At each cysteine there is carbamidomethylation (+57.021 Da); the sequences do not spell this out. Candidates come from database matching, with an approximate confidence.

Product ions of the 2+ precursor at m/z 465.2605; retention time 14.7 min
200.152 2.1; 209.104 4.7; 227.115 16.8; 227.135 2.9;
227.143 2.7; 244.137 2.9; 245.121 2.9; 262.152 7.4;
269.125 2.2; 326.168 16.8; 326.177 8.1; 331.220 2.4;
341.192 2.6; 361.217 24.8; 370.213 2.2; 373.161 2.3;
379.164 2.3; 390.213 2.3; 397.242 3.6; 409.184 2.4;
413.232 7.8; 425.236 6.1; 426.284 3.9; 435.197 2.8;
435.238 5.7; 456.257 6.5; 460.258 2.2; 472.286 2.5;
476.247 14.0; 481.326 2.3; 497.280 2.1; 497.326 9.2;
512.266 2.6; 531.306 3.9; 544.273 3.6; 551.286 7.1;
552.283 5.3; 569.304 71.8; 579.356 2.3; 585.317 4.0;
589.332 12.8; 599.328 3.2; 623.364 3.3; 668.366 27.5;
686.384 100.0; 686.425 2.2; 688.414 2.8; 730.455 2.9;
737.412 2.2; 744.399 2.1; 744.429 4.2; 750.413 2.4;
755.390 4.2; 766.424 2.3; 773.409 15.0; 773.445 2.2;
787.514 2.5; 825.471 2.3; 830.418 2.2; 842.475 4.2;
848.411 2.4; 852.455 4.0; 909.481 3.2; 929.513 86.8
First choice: SRPIDVSR (99%)
Modifications: none; Formula: C38H68N14O13; Calculated monoisotopic mass: 928.5090 Da; Backbone bonds with an ion: 7 of 7; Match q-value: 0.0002; Source protein: Phosphoserine aminotransferase (serC, Q8XEA7); Termini: one end was not made by the enzyme; Stretches of unproven order: none
Assigned peaks: 227.115 b2-NH3; 244.137 b2; 245.121 y2-NH3; 262.152 y2; 326.168 internal PID; 326.177 b6-NH3^2; 341.192 b3; 361.217 y3; 413.232 y7-NH3^2; 425.236 internal PIDV; 456.257 parent-H2O^2; 476.247 y4; 512.266 internal PIDVS; 551.286 b5-H2O; 552.283 b5-NH3; 569.304 b5; 589.332 y5; 668.366 b6; 686.384 y6; 755.390 b7; 825.471 y7-NH3; 842.475 y7; 929.513 parent

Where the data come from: Species in the dataset: Saccharomyces cerevisiae and Escherichia coli str. K-12 substr. W3110. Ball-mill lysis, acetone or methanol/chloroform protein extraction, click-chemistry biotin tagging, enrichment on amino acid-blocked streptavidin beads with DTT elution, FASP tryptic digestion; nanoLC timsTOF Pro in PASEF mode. Sample conditions: extract: newly synthesised protein eluate (amino acid-blocked streptavidin beads). Proteins were digested with trypsin. MS/MS acquired on Bruker Daltonics timsTOF series.